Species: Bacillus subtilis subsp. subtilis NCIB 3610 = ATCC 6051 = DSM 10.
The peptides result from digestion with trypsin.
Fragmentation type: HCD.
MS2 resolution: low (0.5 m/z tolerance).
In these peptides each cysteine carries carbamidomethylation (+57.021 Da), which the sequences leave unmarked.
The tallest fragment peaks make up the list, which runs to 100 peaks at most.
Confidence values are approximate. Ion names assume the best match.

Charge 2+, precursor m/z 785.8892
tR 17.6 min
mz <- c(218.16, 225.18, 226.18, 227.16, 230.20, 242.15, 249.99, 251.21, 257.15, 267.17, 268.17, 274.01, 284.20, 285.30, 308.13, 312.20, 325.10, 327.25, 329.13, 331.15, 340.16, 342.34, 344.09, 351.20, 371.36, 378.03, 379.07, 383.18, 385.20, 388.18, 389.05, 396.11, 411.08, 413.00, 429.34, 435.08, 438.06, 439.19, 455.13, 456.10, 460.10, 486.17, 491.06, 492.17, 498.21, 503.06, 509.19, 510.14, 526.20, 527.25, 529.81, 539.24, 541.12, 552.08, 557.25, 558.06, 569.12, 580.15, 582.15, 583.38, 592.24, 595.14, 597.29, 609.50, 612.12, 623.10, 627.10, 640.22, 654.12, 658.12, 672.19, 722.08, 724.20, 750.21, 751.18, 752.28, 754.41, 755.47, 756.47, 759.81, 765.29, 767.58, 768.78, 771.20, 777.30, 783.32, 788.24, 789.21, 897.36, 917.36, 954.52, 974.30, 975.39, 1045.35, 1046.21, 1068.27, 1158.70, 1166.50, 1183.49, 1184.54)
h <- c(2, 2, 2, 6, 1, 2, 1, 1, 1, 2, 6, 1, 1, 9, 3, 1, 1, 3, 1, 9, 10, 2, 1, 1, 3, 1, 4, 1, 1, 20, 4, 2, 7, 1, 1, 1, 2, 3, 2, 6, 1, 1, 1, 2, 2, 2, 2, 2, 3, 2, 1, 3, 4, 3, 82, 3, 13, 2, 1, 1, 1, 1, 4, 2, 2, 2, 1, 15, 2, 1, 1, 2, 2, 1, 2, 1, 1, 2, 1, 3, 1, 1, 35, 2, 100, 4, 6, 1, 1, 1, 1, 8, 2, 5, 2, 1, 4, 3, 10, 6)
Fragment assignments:
268.17 b2-NH3
388.18 y3
389.05 y3 iso1
498.21 a5
526.20 b5
597.29 b6
640.22 b13-H2O++
777.30 precursor-H2O++
783.32 b8
788.24 y7
789.21 y7 iso1
974.30 y9
975.39 y9 iso1
1045.35 y10
1046.21 y10 iso1
1166.50 b12-NH3
1183.49 b12
1184.54 b12 iso1
Candidate sequences:
* QRGALAGENGNDNVR, secure
Formula: C61H103N25O24
Precursor error: +2.0 ppm
Bond coverage: 4 of 14
Protein: Urease subunit alpha (ureC, P77837)
Species: Bacillus subtilis
Order taken from the database: Q1-L5, G7-E8, N9-D12, N13-R15